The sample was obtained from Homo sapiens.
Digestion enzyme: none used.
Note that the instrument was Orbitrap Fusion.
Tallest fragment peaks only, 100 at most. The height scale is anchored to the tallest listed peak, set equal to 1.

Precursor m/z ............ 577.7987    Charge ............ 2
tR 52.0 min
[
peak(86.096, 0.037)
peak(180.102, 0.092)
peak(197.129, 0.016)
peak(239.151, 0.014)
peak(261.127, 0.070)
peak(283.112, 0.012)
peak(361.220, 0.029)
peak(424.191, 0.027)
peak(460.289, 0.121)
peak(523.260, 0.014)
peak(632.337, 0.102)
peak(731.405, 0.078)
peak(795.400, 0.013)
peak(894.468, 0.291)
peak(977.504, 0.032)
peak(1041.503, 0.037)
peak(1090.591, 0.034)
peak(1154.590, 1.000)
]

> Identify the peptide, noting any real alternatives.
IM(ox)YVGDVRSV
Chance of being right: 99%
Other contenders: none found

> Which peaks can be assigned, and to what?
361.220 y3; 460.289 y4; 632.337 y6; 731.405 y7; 894.468 y8; 1041.503 y9; 261.127 b2; 424.191 b3; 523.260 b4; 977.504 y9-CH4SO; 197.129 b2-CH4SO; 1154.590 parent; 86.096 immonium L/I